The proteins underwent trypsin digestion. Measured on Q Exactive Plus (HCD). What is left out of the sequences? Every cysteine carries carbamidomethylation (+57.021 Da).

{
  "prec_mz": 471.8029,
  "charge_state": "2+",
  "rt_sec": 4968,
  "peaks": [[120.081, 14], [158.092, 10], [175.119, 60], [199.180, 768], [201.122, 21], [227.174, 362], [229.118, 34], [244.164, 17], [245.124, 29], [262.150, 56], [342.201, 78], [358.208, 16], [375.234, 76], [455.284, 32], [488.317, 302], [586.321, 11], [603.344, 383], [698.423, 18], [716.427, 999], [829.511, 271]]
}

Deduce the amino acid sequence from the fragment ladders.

Precursor (2+) at m/z 471.8029: neutral mass 941.591 Da.

y ladder, starting at 19.018 for water plus a proton, read from the C-terminus:
y1 175.119: +156.101 = R
y2 262.150: +87.031 = S
y3 375.234: +113.084 = L/I
y4 488.317: +113.083 = L/I
y5 603.344: +115.027 = D
y6 716.427: +113.083 = L/I
y7 829.511: +113.084 = L/I
Interval from the last y ion to the full peptide (MH+): 113.09 = L/I

The b ladder begins at 1.007 (a proton) and is read from the N-terminus:
b2 227.174: +226.167 = maybe L/I + L/I
b4 455.284: +228.110 = tentatively D + L/I, or E + V, or M + P, order unknown

The spectrum matches ILLDLISR, whose calculated mass is 941.591 Da. Note that the steps do not separate L from I.

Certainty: almost certain
Identified fragments: y6 at 716.427, a2 at 199.180, y5 at 603.344, b2 at 227.174, y4 at 488.317, y7 at 829.511, LLD internal at 342.201, y3 at 375.234, y1 at 175.119, y2 at 262.150, LD internal at 229.118, b4 at 455.284, y2-NH3 at 245.124, IS internal at 201.122, y6-H2O at 698.423, y3-NH3 at 358.208, y5-NH3 at 586.321, y1-NH3 at 158.092